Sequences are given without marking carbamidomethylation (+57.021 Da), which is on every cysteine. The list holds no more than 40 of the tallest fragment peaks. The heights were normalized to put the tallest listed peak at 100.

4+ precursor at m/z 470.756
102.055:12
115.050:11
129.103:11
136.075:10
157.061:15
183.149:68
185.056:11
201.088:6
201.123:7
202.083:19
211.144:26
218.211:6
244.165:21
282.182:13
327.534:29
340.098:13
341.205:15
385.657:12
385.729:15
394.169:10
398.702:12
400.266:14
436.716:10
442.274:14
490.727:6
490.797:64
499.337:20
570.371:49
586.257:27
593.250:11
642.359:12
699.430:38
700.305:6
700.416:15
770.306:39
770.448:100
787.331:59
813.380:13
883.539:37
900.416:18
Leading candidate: SNGREQDLPLAEAVRPK
Confidence in the match: 0.99
Elemental formula: C79H134N26O27 | Theoretical neutral mass: 1878.9912 Da | Matched intensity: 77% | Bond coverage: 9 of 16 | Protein match: Synapse-associated protein 1 (SYAP1, Q96A49) | Taxon: Homo sapiens | Precursor neutral mass: 1878.995 Da | Residues whose order the peaks leave open: S1-N2, G3-D7, A11-E12, P16-K17
Fragment assignments:
* 102.06 = imm. E
* 129.10 = y1-H2O
* 183.15 = int. LP-CO
* 185.06 = b2-NH3
* 201.09 = int. AE
* 202.08 = b2
* 211.14 = int. LP
* 244.17 = y2
* 282.18 = int. PLA
* 327.53 = y9+++
* 341.21 = y6-H2O++
* 385.66 = b7-NH3++
* 385.73 = y7++
* 394.17 = b7++
* 400.27 = y3
* 442.27 = y8++
* 490.73 = b9-NH3++
* 490.80 = y9++
* 499.34 = y4
* 570.37 = y5
* 770.31 = b7-NH3
* 770.45 = y7
* 787.33 = b7
* 883.54 = y8
* 900.42 = b8

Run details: Biological source: Homo sapiens. Recorded for this sample: method: Q Exactive, LC-MS/MS. enzyme=trypsin. The data were collected using HCD fragmentation.